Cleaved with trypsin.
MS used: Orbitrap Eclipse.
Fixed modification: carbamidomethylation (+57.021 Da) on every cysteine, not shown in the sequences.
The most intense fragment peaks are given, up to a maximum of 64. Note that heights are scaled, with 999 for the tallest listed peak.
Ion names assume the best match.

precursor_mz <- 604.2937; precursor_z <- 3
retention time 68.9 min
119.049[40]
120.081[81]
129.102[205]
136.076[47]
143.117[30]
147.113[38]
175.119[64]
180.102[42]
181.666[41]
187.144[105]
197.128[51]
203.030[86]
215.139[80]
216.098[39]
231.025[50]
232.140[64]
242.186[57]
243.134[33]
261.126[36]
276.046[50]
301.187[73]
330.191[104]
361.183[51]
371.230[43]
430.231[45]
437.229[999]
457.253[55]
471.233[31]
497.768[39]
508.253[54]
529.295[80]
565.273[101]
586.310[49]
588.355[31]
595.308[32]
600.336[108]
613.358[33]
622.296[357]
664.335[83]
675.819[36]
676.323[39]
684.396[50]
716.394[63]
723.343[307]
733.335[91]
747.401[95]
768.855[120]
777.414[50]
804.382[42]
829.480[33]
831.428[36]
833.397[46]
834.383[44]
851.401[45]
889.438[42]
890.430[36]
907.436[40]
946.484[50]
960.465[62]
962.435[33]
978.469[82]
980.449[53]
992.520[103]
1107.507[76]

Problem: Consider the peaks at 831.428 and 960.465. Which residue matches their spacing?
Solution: Difference 129.037, in line with glutamate (E) (residue mass 129.043).

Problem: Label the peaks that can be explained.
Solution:
175.119: y1 +R
232.140: y2 +G
361.183: y3 +E
508.253: y4 +F
565.273: y5 +G
622.296: y6 +G
723.343: y7 +T
851.401: y8 +Q
980.449: y9 +E
242.186: b2 +LK
371.230: b3 +E
613.358: b5 +LE
684.396: b6 +A
831.428: b7 +M(+15.99)
960.465: b8 +E
833.397: y8-H2O
834.383: y8-NH3
962.435: y9-H2O
216.098: int. TGG
120.081: imm(F)

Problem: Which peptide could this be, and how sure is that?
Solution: LKELEAM(+15.99)EQTGGFEGR (prob. 0.99)

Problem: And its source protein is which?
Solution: Small ribosomal subunit protein uS2 (rpsB, P9WH39), residues 114 to 129.

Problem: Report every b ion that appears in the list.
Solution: b2, b3, b5, b6, b7 and b8.

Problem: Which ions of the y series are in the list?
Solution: y1, y2, y3, y4, y5, y6, y7, y8 and y9.

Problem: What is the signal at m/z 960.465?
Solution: Ion: b8. m/z: 960.465. Corresponds to the first 8 residues (LKELEAME), charge 1+.